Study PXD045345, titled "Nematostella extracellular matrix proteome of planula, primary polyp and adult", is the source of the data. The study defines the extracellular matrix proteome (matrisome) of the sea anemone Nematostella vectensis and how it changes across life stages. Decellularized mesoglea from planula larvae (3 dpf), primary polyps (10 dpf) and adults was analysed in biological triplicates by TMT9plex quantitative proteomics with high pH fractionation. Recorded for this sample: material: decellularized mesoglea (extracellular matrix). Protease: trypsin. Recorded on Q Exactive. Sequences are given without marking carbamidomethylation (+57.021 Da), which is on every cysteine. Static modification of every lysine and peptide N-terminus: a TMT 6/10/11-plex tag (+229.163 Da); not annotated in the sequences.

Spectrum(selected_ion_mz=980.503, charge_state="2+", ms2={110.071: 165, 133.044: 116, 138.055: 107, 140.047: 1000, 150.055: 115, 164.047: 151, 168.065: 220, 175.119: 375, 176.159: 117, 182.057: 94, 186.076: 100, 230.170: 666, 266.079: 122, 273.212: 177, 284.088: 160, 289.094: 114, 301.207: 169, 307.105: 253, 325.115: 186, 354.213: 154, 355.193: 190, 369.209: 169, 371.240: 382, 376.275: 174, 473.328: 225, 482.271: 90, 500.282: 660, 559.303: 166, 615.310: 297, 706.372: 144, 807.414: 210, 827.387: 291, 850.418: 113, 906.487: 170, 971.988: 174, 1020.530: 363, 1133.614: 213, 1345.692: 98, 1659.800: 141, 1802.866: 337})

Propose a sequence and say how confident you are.
ASGNFTVNIPDDEPVR [near certain]

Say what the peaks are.
* 175.119 = y1+
* 230.170 = whole tag
* 273.212 = a1+
* 301.207 = b1+
* 354.213 = y3-NH3+
* 371.240 = y3+
* 482.271 = y4-H2O+
* 500.282 = y4+
* 559.303 = b4+
* 615.310 = y5+
* 706.372 = b5+
* 807.414 = b6+
* 827.387 = y7+
* 906.487 = b7+
* 971.988 = precursor-NH3++
* 1020.530 = b8+
* 1133.614 = b9+
* 1345.692 = b11+
* 1659.800 = y15+

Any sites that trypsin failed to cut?
No.

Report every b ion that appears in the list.
b1, b4, b5, b6, b7, b8, b9 and b11.